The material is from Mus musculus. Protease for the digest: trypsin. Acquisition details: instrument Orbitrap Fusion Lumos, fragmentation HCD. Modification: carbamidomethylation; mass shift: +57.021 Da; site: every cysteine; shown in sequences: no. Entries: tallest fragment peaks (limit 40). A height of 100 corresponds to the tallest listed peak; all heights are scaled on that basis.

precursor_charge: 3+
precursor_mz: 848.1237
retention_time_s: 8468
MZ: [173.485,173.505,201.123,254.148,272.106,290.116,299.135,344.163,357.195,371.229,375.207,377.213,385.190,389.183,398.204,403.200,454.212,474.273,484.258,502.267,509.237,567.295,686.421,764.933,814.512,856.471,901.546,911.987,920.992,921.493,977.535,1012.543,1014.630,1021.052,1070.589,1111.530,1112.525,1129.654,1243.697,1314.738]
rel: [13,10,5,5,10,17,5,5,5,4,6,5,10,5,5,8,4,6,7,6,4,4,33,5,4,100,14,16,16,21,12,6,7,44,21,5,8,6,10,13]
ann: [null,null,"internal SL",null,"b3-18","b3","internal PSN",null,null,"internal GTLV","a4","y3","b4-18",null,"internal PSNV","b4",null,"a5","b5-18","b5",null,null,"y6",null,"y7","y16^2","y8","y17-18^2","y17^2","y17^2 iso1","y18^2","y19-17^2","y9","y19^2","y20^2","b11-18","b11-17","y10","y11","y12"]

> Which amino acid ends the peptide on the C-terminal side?
Arginine (R).

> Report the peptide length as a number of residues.
Length: 24 residues.

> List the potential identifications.
  MGTLVSLEPSNVANDISKPVLTTR (99%)

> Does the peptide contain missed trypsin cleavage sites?
None were missed.